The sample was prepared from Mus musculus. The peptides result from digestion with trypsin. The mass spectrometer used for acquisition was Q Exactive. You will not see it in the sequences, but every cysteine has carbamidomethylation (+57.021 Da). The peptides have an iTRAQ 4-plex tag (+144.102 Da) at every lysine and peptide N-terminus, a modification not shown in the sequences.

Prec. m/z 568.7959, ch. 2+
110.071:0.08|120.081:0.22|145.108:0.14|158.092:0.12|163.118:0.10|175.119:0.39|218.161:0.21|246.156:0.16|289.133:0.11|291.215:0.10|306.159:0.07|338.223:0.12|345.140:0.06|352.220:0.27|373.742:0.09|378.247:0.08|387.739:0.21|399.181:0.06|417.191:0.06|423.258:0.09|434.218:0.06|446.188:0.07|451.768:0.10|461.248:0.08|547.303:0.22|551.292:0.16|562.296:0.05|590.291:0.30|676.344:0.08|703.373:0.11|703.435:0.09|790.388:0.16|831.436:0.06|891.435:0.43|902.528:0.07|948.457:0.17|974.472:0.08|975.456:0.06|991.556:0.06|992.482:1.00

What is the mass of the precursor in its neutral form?
By the relation M = (m/z − 1.00728) × 2, M is 1135.577 Da.

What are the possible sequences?
#1 TTNELQMR, probability 0.99

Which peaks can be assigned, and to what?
{"145.108": "cleaved tag", "158.092": "y1-NH3", "175.119": "y1", "218.161": "a1", "246.156": "b1", "289.133": "y2-NH3", "306.159": "y2", "345.140": "int. TNE", "417.191": "y3-NH3", "434.218": "y3", "461.248": "b3", "547.303": "y4", "562.296": "a4", "590.291": "b4", "676.344": "y5", "703.373": "b5", "790.388": "y6", "831.436": "b6", "891.435": "y7"}